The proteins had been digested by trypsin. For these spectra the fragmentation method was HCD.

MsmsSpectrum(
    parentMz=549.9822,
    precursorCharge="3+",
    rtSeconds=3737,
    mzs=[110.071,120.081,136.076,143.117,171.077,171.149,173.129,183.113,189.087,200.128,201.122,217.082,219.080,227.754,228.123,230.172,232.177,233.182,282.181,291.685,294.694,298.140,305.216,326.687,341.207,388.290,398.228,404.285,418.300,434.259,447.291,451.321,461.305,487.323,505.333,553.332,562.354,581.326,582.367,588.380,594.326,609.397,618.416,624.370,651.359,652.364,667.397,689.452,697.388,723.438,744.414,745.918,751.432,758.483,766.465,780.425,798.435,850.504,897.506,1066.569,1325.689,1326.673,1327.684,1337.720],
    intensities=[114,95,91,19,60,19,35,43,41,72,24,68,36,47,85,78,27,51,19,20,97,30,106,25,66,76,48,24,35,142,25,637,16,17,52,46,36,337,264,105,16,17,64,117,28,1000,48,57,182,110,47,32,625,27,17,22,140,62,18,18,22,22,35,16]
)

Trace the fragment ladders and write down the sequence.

For precursor m/z 549.9822 and charge 3+: neutral mass 1646.925 Da.

From the C-terminus, the y series, with water plus one proton (19.018) as its origin:
y1 451.321: +432.303 = K(+304.21)
y2 582.367: +131.046 = M
y3 697.388: +115.021 = D
y4 798.435: +101.047 = T
y5 897.506: +99.071 = V
Subtract the last y ion from the whole peptide (MH+): 750.43 = unidentified residues

Starting from a proton (1.007), the b series reads from the N-terminus:
b1 434.259: +433.252 = E with the terminal +304.21
b2 581.326: +147.067 = F
b3 652.364: +71.038 = A
b4 751.432: +99.068 = V
b5 850.504: +99.072 = V
b7 1066.569: +216.065 = a gap that may be D + T, or E + S (this step gives no order)
Interval from the last b ion to the full peptide (MH+ less H2O): 563.35 = a gap that may be K(+304.21) + M (this step gives no order)

The peptide assignment is [TMTpro]-EFAVVTDMK[TMTpro], for which the calculated mass is 1646.920 Da.

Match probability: 0.99
Ions assigned: 120.081 -> imm(F), 173.129 -> internal-VT-CO, 183.113 -> internal-VT-H2O, 189.087 -> internal-TD-CO, 201.122 -> internal-VT, 217.082 -> internal-TD, 291.685 -> y2++, 305.216 -> cleaved tag, 434.259 -> b1, 451.321 -> y1, 553.332 -> a2, 581.326 -> b2, 582.367 -> y2, 624.370 -> a3, 652.364 -> b3, 697.388 -> y3, 723.438 -> a4, 751.432 -> b4, 780.425 -> y4-H2O, 798.435 -> y4, 850.504 -> b5, 897.506 -> y5, 1066.569 -> b7